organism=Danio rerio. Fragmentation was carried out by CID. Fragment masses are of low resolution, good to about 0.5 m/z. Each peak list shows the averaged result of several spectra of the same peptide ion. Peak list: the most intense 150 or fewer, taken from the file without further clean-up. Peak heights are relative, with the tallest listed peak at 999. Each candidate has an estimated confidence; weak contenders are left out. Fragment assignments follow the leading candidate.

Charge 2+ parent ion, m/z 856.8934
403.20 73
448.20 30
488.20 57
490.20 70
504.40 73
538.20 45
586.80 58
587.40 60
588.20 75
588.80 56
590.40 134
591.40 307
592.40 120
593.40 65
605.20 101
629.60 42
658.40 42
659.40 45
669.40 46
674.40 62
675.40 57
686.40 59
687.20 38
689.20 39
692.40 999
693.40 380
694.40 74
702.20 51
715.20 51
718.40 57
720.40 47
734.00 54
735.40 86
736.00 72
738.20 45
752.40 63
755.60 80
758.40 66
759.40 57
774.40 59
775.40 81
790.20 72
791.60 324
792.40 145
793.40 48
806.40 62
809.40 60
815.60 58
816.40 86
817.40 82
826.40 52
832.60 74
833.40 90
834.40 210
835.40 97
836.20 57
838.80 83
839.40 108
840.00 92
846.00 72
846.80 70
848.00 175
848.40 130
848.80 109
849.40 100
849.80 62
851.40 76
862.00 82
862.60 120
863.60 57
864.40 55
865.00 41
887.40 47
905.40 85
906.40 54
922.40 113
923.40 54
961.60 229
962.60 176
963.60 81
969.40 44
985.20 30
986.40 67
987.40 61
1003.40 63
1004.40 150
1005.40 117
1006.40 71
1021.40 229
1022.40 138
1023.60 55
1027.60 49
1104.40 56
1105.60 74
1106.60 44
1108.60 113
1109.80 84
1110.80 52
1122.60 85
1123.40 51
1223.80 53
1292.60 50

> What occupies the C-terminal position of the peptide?
Lysine, i.e. K.

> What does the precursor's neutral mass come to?
It comes to 1711.772 Da, via (m/z − 1.00728) × 2.

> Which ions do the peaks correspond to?
403.20 y4, 490.20 b4, 504.40 y5, 588.20 b5-NH3, 591.40 y6, 592.40 y6 iso1, 605.20 b5, 674.40 y7-H2O, 692.40 y7, 693.40 y7 iso1, 735.40 b6-NH3, 752.40 b6, 774.40 y8-NH3, 791.60 y8 or y15^2+, 833.40 b7-H2O, 834.40 b7-NH3, 835.40 b7-NH3 iso1, 848.00 p-H2O^2+, 851.40 b7, 862.60 y9, 863.60 y9 iso1, 905.40 b8-NH3, 906.40 b8-NH3 iso1, 922.40 b8, 923.40 b8 iso1, 961.60 y10, 962.60 y10 iso1, 1003.40 b9-H2O, 1004.40 b9-NH3, 1005.40 b9-NH3 iso1, 1021.40 b9, 1022.40 b9 iso1, 1108.60 y11, 1122.60 b10, 1123.40 b10 iso1, 1292.60 b12-H2O

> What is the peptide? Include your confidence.
MDENDFVAVTSTNAAK, 0.99

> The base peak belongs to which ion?
Ion: y7. m/z: 692.40. Corresponds to the last 7 residues (TSTNAAK), charge 1+.

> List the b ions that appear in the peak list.
b4, b5, b6, b7, b8, b9 and b10.

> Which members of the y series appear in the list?
y4, y5, y6, y7, y9, y10 and y11.

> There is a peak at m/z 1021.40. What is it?
That's b9 at m/z 1021.40, in other words the first 9 residues (MDENDFVAV), charge 1+.